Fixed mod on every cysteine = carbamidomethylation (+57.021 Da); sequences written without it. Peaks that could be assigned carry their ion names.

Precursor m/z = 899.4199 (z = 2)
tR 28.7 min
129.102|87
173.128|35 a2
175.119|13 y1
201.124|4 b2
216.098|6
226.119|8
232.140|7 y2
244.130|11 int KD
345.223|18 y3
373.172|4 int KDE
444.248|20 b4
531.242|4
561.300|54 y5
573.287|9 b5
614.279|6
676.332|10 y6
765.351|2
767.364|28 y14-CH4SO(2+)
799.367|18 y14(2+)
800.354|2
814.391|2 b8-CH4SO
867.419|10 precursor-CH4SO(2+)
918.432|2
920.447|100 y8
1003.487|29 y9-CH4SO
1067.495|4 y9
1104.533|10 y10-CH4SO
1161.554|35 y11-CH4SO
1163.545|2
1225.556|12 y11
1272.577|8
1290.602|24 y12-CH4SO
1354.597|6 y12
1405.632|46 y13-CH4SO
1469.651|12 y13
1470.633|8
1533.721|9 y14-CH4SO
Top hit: SIKDEGTM[+15.9949]PFDSELGR
Reliability: 99%
Modifications: oxidation on M8 | Calculated mass: 1796.8251 Da | Precursor mass error: +0.1 ppm | Share of listed intensity explained: 80% | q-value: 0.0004 | Protein: U-box domain protein (LMXM_08_29_0780, E9AM00) | Residues: 108-123 | Taxon: Leishmania mexicana | Neutral mass: 1796.825 Da

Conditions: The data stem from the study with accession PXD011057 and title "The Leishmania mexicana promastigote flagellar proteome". Sample from Leishmania mexicana MHOM/GT/2001/U1103. Conditions of this sample: run type: fraction series; time: promastigote stage; material: deflagellated cell bodies; extract: detergent-soluble (1% octylglucoside supernatant); fraction: gel slice 3. The proteins underwent trypsin digestion. MS instrument: Q Exactive.